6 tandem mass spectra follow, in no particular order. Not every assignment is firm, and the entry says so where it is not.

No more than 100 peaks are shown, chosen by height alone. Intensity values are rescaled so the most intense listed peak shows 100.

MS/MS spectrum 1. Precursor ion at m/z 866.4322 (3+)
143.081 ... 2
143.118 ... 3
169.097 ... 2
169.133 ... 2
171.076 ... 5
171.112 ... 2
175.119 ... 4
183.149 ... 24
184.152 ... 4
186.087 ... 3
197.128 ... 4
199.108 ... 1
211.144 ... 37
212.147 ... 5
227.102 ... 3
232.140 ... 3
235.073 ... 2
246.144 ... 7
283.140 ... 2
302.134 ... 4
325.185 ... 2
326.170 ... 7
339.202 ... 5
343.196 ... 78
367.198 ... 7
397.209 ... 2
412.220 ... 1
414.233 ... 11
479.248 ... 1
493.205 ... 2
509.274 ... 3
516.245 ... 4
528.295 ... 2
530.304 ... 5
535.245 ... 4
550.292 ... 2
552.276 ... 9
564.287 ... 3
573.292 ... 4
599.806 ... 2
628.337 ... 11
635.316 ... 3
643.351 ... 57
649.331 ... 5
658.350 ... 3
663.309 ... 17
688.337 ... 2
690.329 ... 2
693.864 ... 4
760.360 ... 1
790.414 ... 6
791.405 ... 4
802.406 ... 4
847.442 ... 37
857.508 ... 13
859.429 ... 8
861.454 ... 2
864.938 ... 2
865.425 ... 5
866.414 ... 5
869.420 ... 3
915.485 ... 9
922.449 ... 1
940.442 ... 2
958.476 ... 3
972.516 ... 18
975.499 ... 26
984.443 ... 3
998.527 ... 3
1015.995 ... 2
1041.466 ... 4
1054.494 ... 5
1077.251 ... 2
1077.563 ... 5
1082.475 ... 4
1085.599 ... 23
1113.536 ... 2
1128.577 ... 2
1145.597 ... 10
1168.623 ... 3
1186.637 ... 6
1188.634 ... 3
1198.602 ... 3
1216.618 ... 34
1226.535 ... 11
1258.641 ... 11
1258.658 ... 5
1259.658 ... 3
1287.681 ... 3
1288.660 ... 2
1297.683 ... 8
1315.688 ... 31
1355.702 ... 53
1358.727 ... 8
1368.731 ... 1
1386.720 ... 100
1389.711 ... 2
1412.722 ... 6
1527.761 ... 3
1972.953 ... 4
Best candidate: unassigned

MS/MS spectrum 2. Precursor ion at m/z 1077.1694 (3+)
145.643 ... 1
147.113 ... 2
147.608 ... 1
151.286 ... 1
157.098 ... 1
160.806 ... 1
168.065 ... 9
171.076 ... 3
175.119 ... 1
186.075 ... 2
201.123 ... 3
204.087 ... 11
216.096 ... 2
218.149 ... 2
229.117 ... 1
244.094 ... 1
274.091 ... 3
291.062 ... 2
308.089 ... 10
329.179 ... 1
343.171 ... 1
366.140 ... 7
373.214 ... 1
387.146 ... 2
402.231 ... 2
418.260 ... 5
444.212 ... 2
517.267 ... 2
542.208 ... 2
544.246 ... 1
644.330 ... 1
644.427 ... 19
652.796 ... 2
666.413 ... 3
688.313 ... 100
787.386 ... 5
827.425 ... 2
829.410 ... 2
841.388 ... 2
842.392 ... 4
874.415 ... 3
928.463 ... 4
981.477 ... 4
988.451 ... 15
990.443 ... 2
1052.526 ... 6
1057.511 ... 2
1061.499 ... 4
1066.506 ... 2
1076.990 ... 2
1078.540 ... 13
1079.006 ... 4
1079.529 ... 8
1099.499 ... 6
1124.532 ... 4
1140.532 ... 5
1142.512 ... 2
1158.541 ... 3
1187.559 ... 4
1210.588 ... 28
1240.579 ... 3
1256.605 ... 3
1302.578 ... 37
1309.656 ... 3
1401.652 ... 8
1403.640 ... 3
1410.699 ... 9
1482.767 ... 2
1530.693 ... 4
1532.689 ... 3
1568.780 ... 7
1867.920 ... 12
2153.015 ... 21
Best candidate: QKQEEESLGQVTDQVEVN(+0.98)AQNSVPDEEAK
Match confidence: 90%
Not ruled out: n/a
Annotated peaks: 147.113 (y1), 201.123 (y2-NH3), 216.096 (int DQ-CO), 218.149 (y2), 229.117 (int VE), 244.094 (int DQ), 329.179 (y3-H2O), 444.212 (int QVTD), 542.208 (int PDEEA), 688.313 (y6), 787.386 (y7), 874.415 (y8), 988.451 (y9), 1057.511 (b19²⁺), 1099.499 (y10-NH3), 1140.532 (b10-NH3), 1187.559 (y11), 1256.605 (b11), 1302.578 (y12), 1401.652 (y13), 1530.693 (y14)

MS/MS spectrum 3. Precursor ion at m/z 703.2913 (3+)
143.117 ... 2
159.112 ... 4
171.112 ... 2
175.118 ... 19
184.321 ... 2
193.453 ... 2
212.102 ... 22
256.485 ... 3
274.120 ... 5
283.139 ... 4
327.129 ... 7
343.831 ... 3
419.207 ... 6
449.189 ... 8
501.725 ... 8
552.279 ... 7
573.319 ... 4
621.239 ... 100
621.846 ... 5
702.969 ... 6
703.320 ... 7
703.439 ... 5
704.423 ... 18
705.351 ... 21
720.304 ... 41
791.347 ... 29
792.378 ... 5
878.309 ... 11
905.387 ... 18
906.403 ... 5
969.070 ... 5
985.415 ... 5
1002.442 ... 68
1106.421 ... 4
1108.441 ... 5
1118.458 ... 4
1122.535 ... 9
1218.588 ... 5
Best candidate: LC(+57.02)QC(+57.02)SDNIDPNAVGN(+0.98)C(+57.02)NR
Match confidence: 85%
Not ruled out: LC(+57.02)QC(+57.02)SDNIDPNAVGNC(+57.02)N(+0.98)R (10%)
Annotated peaks (first sequence): 143.117 (int AV-CO), 171.112 (int AV), 175.118 (y1), 212.102 (int PN), 274.120 (b2), 283.139 (int PNA), 327.129 (int DPN), 449.189 (y3), 501.725 (y9²⁺), 621.239 (y5), 720.304 (y6), 791.347 (y7), 878.309 (b7), 905.387 (y8), 985.415 (y9-NH3), 1002.442 (y9), 1106.421 (b9)

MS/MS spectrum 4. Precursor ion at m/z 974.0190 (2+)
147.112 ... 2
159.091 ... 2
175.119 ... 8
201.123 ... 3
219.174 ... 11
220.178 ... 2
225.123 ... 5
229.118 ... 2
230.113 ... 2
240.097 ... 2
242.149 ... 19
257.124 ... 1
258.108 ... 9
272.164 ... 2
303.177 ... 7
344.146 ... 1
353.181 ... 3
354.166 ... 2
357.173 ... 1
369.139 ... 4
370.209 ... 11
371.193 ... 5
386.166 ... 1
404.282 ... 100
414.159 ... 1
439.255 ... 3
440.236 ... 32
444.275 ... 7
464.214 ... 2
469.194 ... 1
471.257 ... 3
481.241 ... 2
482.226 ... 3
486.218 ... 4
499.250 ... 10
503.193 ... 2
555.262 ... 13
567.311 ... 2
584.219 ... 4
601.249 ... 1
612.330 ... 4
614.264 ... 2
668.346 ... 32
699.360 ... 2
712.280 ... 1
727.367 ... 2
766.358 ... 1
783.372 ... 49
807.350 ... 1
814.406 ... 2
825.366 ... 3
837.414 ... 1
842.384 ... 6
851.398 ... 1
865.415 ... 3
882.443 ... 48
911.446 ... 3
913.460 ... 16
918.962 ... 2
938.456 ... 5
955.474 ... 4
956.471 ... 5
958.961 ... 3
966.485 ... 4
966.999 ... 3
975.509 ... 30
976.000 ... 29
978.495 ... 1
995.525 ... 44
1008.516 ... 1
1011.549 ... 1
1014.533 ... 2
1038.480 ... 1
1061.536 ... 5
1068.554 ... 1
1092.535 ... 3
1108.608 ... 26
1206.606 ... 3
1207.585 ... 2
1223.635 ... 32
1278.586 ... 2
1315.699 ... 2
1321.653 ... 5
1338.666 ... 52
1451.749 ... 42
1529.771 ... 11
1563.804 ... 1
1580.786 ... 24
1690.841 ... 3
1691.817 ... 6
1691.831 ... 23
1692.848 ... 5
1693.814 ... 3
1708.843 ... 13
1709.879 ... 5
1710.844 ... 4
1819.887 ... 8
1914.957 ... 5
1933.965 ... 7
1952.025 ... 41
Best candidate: AVAEQLN(+0.98)PAIRERHWR
Match confidence: 15%
Not ruled out: AVAELQN(+0.98)PAIRERHWR (15%); something else (70%)
Annotated peaks (first sequence): 159.091 (imm W), 175.119 (y1), 242.149 (b3), 353.181 (b4-H2O), 371.193 (b4), 471.257 (a5), 481.241 (b5-H2O), 482.226 (b5-NH3), 499.250 (b5), 612.330 (b6), 668.346 (y10²⁺), 727.367 (b7), 766.358 (y5-NH3), 1008.516 (b10)

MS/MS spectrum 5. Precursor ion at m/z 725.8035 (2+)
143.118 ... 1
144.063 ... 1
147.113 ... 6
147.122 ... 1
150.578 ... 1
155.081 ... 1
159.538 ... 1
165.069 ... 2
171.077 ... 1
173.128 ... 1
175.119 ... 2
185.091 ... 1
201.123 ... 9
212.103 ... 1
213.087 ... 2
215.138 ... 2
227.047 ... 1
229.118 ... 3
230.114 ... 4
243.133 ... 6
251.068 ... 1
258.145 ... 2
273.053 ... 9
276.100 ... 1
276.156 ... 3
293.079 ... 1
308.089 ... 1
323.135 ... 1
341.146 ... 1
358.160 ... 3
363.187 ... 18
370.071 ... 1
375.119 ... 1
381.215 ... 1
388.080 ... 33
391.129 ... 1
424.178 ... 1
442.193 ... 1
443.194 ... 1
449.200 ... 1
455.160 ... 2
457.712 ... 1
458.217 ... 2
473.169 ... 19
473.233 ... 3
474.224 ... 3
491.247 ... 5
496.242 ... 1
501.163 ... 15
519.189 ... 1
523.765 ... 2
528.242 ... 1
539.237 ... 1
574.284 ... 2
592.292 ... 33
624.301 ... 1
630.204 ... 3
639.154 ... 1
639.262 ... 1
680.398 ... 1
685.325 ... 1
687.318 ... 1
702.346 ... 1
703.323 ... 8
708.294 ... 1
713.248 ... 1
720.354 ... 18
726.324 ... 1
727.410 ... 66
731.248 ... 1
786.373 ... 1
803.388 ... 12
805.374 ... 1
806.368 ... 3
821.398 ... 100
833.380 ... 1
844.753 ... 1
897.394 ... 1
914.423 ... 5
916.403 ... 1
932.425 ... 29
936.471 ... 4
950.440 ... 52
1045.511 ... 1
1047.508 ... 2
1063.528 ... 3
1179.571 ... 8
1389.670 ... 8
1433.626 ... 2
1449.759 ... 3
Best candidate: C(+39.99)EDLETQTQSEK
Match confidence: 75%
Not ruled out: something else (25%)
Annotated peaks: 147.113 (y1), 201.123 (int DL-CO), 212.103 (int TQ-H2O), 215.138 (int LE-CO), 229.118 (int DL), 230.114 (int TQ), 243.133 (int LE), 258.145 (y2-H2O), 273.053 (b2), 276.156 (y2), 358.160 (int EDL), 363.187 (y3), 370.071 (b3-H2O), 388.080 (b3), 473.169 (a4), 473.233 (y4-H2O), 491.247 (y4), 501.163 (b4), 574.284 (y5-H2O), 592.292 (y5), 630.204 (b5), 702.346 (y6-H2O), 703.323 (y6-NH3), 713.248 (b6-H2O), 720.354 (y6), 731.248 (b6), 803.388 (y7-H2O), 821.398 (y7), 932.425 (y8-H2O), 950.440 (y8), 1045.511 (y9-H2O), 1063.528 (y9)

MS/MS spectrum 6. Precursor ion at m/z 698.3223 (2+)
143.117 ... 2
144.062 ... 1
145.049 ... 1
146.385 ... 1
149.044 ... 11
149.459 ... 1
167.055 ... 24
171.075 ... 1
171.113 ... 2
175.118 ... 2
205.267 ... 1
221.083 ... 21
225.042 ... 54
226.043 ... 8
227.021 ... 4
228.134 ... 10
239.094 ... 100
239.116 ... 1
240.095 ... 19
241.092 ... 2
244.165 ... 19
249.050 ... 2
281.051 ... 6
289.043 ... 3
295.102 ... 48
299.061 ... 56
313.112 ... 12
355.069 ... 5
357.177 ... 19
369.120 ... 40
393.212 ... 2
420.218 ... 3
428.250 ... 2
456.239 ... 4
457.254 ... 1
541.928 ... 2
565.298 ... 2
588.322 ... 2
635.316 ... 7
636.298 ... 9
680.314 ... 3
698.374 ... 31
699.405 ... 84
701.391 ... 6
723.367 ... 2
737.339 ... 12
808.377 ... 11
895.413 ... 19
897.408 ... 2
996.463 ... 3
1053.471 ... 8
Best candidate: LGGN(+0.98)GTSATSESASR
Match confidence: 90%
Not ruled out: n/a
Annotated peaks: 143.117 (a2), 171.113 (b2), 175.118 (y1), 228.134 (b3), 420.218 (y4), 636.298 (y6), 737.339 (y7), 808.377 (y8), 895.413 (y9), 996.463 (y10), 1053.471 (y11)

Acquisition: Organism(s): Homo sapiens. Protease used: trypsin. The spectra were recorded on Q Exactive.